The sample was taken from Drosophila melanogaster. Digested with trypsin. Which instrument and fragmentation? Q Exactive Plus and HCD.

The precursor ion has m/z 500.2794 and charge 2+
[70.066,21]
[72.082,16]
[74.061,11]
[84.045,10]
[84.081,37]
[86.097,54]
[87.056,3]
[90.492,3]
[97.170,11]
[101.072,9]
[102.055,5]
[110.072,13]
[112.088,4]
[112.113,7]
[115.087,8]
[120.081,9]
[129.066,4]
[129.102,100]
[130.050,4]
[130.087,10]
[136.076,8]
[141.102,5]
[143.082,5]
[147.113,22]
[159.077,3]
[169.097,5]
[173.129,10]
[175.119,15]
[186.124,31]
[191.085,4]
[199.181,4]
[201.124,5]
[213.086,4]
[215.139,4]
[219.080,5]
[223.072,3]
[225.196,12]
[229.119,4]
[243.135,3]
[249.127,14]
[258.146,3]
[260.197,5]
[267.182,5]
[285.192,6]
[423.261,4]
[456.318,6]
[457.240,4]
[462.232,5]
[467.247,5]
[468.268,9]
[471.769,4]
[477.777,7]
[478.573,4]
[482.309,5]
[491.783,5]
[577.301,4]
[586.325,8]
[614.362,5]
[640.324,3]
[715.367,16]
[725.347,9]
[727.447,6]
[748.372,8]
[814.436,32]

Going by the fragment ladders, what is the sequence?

The precursor sits at m/z 500.2794 with charge 2+, so the neutral mass is 998.544 Da.

y series, reading in from the C-terminus, initial value water plus a proton (19.018):
y1 147.113: +128.095 = K
y2 260.197: +113.084 = L/I
y3 423.261: +163.064 = Y
y4 586.325: +163.064 = Y
y5 715.367: +129.042 = E
y6 814.436: +99.069 = V
MH+ minus the last y ion: 185.12 = a gap that could be G + K

Stepping through the b ions from the N-terminus, beginning from a proton (1.007):
b2 186.124: +185.117 = a gap that could be G + K
b3 285.192: +99.068 = V
b5 577.301: +292.109 = a gap that could be E + Y
Beyond the last b ion, up to the whole peptide (MH+, less water): 404.24 = a gap of unknown composition

From these steps alone: <185.117>VEYYLK. L = Leu or Ile.

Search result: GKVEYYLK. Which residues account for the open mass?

GK accounts for the 185.117 gap (calc. 185.116).
Peptide mass: 998.544 Da (calculated).

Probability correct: 0.95
Peaks accounted for:
129.102  y_1-H2O+
86.097  imm(L/I)
84.081  imm(K-NH3)
814.436  y_6+
186.124  b_2+
147.113  y_1+
715.367  y_5+
72.082  imm(V)
84.045  imm(E-H2O)
130.087  y_1-NH3+
586.325  y_4+
136.076  imm(Y)
285.192  b_3+
102.055  imm(E)
260.197  y_2+
169.097  b_2-NH3+
267.182  b_3-H2O+
471.769  y_7++
577.301  b_5+
423.261  y_3+